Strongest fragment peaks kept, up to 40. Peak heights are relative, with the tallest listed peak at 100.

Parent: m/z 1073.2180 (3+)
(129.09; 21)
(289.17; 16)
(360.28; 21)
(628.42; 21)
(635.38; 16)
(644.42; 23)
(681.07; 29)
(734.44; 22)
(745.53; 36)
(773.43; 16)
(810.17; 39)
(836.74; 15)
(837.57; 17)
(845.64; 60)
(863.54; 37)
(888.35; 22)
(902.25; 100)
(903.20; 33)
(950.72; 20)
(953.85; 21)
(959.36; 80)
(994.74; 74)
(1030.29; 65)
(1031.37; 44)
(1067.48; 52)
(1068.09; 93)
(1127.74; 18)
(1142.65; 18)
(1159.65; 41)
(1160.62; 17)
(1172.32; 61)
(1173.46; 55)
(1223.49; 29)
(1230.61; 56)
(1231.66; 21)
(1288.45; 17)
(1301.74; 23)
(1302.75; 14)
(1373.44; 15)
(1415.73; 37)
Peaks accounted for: 289.17 (y3), 360.28 (y4), 644.42 (y7), 773.43 (y8), 1159.65 (y11), 1230.61 (y12), 1301.74 (y13), 1415.73 (y14), 635.38 (b5), 734.44 (b6), 863.54 (b7), 681.07 (b11++), 745.53 (b12++), 810.17 (b13++), 845.64 (b14++), 902.25 (b15++), 959.36 (b16++), 994.74 (b17++), 1030.29 (b18++), 1223.49 (b21++), 1373.44 (b24++), 953.85 (b25+++), 129.09 (y1-H2O), 1142.65 (y11-NH3), 836.74 (b14-H2O++), 1067.48 (p-H2O+++), 1160.62 (y11 iso1), 1231.66 (y12 iso1), 1302.75 (y13 iso1)
ID: VHRLEVEKQQLEEALNAAQEEEGNLAAAK (very strong, 99%)
Modifications: none
Cleavages seen: 16 of 28
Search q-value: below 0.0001
Taxon: Mus musculus
Measured neutral mass: 3216.632 Da
Order not shown by the fragments: V1-E5, K8-L11, Q19-E21, G23-N24, A27-K29

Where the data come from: Material from Mus musculus was analysed. Experimental condition: strain: TX1072 female embryonic stem cell line or derived clone; material: embryonic stem cell nuclear extract; extract: anti-FLAG immunoprecipitation, on-bead digest. The protein sample was treated with trypsin for digestion. The measurements used Orbitrap Fusion as the mass spectrometer and HCD for fragmentation. The fragment scans are low resolution (about ±0.5 m/z).